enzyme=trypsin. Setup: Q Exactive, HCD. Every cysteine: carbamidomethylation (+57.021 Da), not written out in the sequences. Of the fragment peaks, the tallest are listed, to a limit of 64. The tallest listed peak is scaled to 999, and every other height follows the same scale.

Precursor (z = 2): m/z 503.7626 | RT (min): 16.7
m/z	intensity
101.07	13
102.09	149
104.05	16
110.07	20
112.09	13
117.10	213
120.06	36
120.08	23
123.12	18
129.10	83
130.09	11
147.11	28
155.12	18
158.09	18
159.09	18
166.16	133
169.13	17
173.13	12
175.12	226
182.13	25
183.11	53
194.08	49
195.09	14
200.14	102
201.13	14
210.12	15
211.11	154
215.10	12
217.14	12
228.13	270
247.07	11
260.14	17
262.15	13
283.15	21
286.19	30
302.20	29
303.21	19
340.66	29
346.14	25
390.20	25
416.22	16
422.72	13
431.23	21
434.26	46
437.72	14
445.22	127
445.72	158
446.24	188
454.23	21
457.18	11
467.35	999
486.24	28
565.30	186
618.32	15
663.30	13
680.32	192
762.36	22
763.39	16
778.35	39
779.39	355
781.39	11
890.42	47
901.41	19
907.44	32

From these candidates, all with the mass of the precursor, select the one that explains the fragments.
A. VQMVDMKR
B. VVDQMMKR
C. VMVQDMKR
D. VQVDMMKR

D fits best. b and y ions that find a matching peak: 8 for A, 7 for B, 5 for C and 12 for D.

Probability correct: 99%
Interpreted peaks: 175.12 y1; 303.21 y2; 434.26 y3; 565.30 y4; 283.15 y4²⁺; 680.32 y5; 340.66 y5²⁺; 779.39 y6; 390.20 y6²⁺; 907.44 y7; 454.23 y7²⁺; 228.13 b2; 158.09 y1-NH3; 286.19 y2-NH3; 663.30 y5-NH3; 762.36 y6-NH3; 890.42 y7-NH3; 445.22 y7-H2O²⁺; 445.72 y7-NH3²⁺; 210.12 b2-H2O; 211.11 b2-NH3; 200.14 a2; 215.10 int. VD; 247.07 int. DM; 260.14 int. MK; 346.14 int. VDM; 101.07 immonium Q; 104.05 immonium M; 112.09 immonium R-NH3